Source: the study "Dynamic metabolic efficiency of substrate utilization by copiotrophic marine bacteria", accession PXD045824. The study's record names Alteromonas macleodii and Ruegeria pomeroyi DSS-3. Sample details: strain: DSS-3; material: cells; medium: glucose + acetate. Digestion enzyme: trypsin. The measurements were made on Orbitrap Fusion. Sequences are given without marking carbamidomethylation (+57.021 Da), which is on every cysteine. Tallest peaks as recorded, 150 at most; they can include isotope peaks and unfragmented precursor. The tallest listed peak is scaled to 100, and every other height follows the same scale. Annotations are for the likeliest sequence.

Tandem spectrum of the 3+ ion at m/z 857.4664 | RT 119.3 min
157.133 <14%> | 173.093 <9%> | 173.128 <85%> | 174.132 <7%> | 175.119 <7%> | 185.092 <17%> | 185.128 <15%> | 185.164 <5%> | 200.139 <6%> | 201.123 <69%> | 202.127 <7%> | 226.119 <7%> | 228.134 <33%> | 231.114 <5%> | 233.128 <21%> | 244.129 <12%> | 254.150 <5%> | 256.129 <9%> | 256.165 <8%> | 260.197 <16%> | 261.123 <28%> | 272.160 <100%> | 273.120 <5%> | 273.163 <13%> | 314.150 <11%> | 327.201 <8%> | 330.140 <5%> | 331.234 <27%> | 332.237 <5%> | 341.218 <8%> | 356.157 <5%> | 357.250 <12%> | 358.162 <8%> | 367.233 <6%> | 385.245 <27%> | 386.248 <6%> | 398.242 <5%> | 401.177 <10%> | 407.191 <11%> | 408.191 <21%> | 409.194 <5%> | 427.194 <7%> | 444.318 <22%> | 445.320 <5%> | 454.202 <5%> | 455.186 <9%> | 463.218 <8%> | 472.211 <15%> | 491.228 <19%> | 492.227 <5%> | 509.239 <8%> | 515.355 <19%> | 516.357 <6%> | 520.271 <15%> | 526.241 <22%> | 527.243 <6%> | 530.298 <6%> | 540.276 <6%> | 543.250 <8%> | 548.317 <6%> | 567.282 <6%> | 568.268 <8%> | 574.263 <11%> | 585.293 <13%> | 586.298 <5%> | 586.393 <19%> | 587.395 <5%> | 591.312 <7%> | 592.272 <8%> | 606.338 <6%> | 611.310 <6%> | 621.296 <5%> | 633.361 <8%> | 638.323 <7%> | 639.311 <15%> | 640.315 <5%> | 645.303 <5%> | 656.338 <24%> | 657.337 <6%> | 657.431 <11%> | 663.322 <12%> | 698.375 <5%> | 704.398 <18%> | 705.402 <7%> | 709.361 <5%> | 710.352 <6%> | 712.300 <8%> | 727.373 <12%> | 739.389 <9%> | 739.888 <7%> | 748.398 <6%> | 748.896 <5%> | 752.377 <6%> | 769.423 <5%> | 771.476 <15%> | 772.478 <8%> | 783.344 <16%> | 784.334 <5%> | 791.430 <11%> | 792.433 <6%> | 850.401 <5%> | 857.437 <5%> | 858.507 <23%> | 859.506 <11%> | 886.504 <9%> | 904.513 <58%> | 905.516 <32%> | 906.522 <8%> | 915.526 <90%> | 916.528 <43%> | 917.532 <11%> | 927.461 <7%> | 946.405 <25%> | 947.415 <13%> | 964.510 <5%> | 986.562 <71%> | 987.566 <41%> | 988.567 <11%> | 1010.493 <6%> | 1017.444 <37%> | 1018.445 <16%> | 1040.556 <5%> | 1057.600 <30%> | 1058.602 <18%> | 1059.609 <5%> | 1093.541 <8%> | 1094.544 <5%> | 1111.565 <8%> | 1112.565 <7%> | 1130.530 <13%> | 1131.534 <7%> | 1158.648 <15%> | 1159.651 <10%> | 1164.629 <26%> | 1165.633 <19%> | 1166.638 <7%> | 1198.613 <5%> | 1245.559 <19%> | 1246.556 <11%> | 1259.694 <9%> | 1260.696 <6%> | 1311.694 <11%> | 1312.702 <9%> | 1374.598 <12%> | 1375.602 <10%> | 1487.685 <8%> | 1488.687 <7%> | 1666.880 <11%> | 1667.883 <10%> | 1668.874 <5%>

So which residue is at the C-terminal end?
The residue is lysine (K).

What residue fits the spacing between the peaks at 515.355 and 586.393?
The two peaks differ by 71.038; this matches alanine (A), residue mass 71.037.

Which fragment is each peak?
157.133 internal IA-CO | 173.093 internal TA | 173.128 a2+ | 174.132 a2+ iso1 | 185.128 internal IA | 201.123 b2+ | 202.127 b2+ iso1 | 233.128 internal PY-CO | 244.129 internal DK | 254.150 b3-H2O+ | 256.165 internal AAL | 260.197 y2+ | 261.123 internal PY | 272.160 b3+ | 273.120 internal SNA | 273.163 b3+ iso1 | 327.201 internal AAAL | 330.140 internal AGSN | 331.234 y3+ | 332.237 y3+ iso1 | 357.250 a4+ | 367.233 b4-H2O+ | 385.245 b4+ | 386.248 b4+ iso1 | 407.191 internal YDK | 408.191 internal PYF | 409.194 internal PYF iso1 | 444.318 y4+ | 445.320 y4+ iso1 | 463.218 internal ALYD | 509.239 internal PYFT | 515.355 y5+ | 516.357 y5+ iso1 | 530.298 b5-H2O+ | 586.393 y6+ | 587.395 y6+ iso1 | 657.431 y7+ | 748.398 b13-H2O++ | 748.896 b13-H2O++ iso1 | 771.476 y8+ | 772.478 y8+ iso1 | 791.430 b7+ | 792.433 b7+ iso1 | 886.504 b8-H2O+ | 904.513 b8+ | 905.516 b8+ iso1 | 906.522 b8+ iso2 | 915.526 y10+ | 916.528 y10+ iso1 | 917.532 y10+ iso2 | 986.562 y11+ | 987.566 y11+ iso1 | 988.567 y11+ iso2 | 1057.600 y12+ | 1058.602 y12+ iso1 | 1059.609 y12+ iso2 | 1158.648 y13+ | 1159.651 y13+ iso1 | 1164.629 b10+ | 1165.633 b10+ iso1 | 1166.638 b10+ iso2 | 1259.694 y14+ | 1260.696 y14+ iso1 | 1311.694 b11+ | 1312.702 b11+ iso1 | 1666.880 y17+ | 1667.883 y17+ iso1 | 1668.874 y17+ iso2

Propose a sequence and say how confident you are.
SIALYDKIPYFTTAAGSNAAALAIK, probability 0.99
Likely also present: INLEDIAYAADMGYR [z=2] - 175.119 y1+ | 228.134 b2+ | 341.218 b3+ | 526.241 y4+ | 698.375 b6+ | 783.344 y7+ | 946.405 y8+ | 1017.444 y9+ | 1130.530 y10+ | 1245.559 y11+ | 1374.598 y12+ | 1487.685 y13+